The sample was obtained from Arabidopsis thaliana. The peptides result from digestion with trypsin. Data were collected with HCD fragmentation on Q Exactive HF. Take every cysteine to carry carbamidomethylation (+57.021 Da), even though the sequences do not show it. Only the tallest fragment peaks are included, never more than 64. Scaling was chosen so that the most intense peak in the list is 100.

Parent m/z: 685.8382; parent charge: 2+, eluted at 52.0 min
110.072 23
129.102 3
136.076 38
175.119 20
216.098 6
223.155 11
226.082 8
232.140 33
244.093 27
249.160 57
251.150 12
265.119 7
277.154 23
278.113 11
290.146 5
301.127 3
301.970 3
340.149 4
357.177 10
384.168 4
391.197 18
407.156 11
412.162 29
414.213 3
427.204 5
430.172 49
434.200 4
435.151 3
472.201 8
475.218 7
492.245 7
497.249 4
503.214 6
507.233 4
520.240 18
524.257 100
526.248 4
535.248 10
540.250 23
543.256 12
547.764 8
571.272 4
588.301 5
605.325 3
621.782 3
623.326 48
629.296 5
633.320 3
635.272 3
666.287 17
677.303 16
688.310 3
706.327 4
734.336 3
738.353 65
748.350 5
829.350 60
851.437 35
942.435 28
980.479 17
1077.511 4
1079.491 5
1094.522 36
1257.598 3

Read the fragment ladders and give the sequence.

Precursor m/z = 685.8382, charge = 2+, neutral mass = 1369.662 Da.

y series, read from the C-terminus, starting from water plus a proton (19.018):
y1 175.119: +156.101 = R
y2 290.146: +115.027 = D
y3 427.204: +137.058 = H
y4 524.257: +97.053 = P
y5 623.326: +99.069 = V
y6 738.353: +115.027 = D
y7 851.437: +113.084 = L/I
y8 980.479: +129.042 = E
y9 1094.522: +114.043 = N
Final y -> MH+: 276.15 = a gap, perhaps L/I + Y

b ladder, starting at 1.007 for a proton, read from the N-terminus:
b2 277.154: +276.147 = a gap, perhaps L/I + Y
b3 391.197: +114.043 = N
b4 520.240: +129.043 = E
b5 633.320: +113.080 = L/I
b6 748.350: +115.030 = D

Putting the steps together: <276.147>NELDVPHDR. This is not a full sequence. Mass does not tell L from I, so L stands for either.

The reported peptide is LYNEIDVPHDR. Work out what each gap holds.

- LY: calculated 276.147, observed 276.147
Its calculated mass is 1369.663 Da, and the precursor gives 1369.662.

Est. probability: 99%
Identified fragments: 110.072 [immonium H] | 136.076 [immonium Y] | 175.119 [y1] | 216.098 [int NE-CO] | 226.082 [int NE-H2O] | 244.093 [int NE] | 249.160 [a2] | 277.154 [b2] | 278.113 [int YN] | 290.146 [y2] | 357.177 [int NEI] | 391.197 [b3] | 407.156 [int YNE] | 427.204 [y3] | 472.201 [int NEID] | 492.245 [a4] | 503.214 [b4-NH3] | 507.233 [y4-NH3] | 520.240 [b4] | 524.257 [y4] | 547.764 [y9^2] | 605.325 [a5] | 623.326 [y5] | 629.296 [y10^2] | 633.320 [b5] | 738.353 [y6] | 748.350 [b6] | 851.437 [y7] | 980.479 [y8] | 1094.522 [y9]
Further peaks fit a co-eluting peptide: EYHIYMTSDGR [z=2] - 232.140 [y2] | 430.172 [b3] | 434.200 [y4] | 535.248 [y5] | 543.256 [b4] | 666.287 [y6] | 829.350 [y7] | 942.435 [y8] | 1079.491 [y9]